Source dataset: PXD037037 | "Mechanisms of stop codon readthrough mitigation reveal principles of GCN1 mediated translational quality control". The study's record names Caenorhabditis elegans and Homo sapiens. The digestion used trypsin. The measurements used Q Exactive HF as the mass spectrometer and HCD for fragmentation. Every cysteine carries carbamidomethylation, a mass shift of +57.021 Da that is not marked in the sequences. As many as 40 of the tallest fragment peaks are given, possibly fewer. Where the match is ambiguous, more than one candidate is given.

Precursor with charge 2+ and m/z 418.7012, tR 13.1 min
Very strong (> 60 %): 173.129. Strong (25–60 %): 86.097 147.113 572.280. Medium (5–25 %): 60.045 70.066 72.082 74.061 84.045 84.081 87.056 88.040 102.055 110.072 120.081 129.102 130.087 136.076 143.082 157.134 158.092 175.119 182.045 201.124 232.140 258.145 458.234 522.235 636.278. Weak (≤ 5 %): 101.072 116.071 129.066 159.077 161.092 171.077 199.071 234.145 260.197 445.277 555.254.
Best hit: SLNAM(+15.99)ER - weak, 55%; or SLNEM(+15.99)AR - very weak, 35%
Precursor neutral mass: 835.388 Da
Annotation (best match):
y1 175.119
y4 522.235
y5 636.278
b2 201.124
y1-NH3 158.092
y4-CH4SO 458.234
y5-CH4SO 572.280
a1 60.045
a2 173.129
imm(E-H2O) 84.045
imm(L/I) 86.097
imm(N) 87.056
imm(E) 102.055